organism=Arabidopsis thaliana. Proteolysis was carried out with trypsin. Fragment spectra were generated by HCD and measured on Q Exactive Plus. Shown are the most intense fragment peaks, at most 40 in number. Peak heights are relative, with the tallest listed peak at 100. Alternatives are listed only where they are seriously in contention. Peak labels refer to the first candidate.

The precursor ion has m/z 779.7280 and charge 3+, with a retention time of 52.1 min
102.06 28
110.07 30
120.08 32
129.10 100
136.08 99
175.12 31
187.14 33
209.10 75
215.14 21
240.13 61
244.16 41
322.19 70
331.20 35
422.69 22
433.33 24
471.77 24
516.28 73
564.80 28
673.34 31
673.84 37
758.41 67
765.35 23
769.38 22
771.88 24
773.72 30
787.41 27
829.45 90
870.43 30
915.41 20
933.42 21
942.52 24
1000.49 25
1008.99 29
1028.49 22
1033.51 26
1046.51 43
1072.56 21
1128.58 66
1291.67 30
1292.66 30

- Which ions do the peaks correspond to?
  244.16 -> y2 +PK; 331.20 -> y3 +S; 516.28 -> y5 +GQ; 758.41 -> y6 +K(gg); 829.45 -> y7 +A; 942.52 -> y8 +L; 471.77 -> y8²⁺; 1128.58 -> y10 +GE; 564.80 -> y10²⁺; 1291.67 -> y11 +Y; 765.35 -> b6; 933.42 -> b8 +PA; 1046.51 -> b9 +L; 129.10 -> y1-H2O; 240.13 -> b2-H2O; 422.69 -> b7-H2O²⁺; 915.41 -> b8-H2O; 1028.49 -> b9-H2O; 102.06 -> a1; 773.72 -> precursor-H2O³⁺; 136.08 -> immonium Y

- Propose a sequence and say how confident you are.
  EKYETNPALYGELAK(gg)GQSPK (99%)